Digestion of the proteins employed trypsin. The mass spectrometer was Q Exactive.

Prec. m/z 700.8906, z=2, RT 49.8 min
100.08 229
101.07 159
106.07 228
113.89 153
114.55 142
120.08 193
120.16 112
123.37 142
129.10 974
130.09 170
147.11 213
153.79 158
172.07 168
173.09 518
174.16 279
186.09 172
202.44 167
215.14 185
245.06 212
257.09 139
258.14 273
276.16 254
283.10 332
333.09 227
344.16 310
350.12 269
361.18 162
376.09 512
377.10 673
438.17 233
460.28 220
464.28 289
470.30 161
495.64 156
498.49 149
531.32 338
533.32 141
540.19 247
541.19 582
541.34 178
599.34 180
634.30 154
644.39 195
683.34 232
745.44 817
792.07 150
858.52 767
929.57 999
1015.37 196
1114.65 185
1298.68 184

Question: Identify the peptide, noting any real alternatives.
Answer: ATNGQALTLAAIEK
Conf.: 0.99

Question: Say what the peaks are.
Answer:
929.57 → y9
129.10 → y1-H2O
745.44 → y7
858.52 → y8
173.09 → b2
531.32 → y5
344.16 → b4
258.14 → y2-H2O
276.16 → y2
460.28 → y4
147.11 → y1
644.39 → y6
1114.65 → y11
130.09 → y1-NH3
101.07 → immonium Q

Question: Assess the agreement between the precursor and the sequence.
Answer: Calc. m/z 700.8908, error -0.3 ppm.

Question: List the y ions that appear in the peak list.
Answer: y1, y2, y4, y5, y6, y7, y8, y9 and y11.